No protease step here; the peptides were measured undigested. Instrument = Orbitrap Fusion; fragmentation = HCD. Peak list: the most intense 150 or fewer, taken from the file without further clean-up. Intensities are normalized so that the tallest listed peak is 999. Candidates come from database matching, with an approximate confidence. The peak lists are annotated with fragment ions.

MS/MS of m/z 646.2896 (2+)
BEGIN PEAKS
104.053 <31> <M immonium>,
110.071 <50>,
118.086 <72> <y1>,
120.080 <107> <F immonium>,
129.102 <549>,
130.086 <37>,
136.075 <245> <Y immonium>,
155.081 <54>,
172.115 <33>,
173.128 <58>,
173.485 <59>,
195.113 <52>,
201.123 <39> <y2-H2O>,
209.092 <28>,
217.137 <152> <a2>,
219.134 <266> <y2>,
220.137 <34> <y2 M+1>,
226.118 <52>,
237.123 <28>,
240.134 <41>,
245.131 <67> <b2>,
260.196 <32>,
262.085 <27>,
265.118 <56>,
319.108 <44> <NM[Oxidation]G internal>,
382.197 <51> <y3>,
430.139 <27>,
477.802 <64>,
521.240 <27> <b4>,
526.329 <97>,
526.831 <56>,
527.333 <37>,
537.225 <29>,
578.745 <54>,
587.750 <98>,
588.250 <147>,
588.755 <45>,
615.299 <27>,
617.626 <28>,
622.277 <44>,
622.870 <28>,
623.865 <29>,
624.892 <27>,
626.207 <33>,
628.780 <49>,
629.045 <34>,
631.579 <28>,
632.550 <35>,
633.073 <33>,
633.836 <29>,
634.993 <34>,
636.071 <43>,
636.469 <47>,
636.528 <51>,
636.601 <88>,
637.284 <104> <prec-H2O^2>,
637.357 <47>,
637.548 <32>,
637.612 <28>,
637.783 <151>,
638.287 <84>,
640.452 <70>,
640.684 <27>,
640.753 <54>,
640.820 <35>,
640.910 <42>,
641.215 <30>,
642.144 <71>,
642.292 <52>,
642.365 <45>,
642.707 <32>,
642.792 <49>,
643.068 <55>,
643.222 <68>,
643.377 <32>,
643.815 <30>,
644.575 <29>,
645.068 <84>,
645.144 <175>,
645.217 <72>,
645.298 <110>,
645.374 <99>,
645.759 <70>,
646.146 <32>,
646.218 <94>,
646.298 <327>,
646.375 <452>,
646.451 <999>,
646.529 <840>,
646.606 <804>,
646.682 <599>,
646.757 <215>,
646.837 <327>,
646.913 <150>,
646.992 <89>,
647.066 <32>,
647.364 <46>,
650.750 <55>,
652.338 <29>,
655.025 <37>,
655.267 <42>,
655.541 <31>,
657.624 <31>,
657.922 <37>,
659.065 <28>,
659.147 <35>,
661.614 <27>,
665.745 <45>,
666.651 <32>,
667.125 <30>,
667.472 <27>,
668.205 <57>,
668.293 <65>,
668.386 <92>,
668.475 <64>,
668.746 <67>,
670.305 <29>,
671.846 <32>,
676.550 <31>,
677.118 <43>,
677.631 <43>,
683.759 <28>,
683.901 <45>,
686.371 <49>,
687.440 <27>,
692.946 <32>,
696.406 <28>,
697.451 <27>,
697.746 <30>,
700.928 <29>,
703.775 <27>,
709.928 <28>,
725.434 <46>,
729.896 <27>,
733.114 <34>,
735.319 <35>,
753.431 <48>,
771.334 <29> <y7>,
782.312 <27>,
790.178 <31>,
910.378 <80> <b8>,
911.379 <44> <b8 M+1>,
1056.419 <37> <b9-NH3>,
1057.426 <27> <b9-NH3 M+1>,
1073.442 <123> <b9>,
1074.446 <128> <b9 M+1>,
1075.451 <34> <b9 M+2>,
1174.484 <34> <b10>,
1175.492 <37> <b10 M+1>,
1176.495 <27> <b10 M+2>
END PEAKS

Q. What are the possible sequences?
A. MLFENM[Oxidation]GAYTV
Match confidence: 98%

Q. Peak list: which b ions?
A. b2, b4, b8, b9 and b10.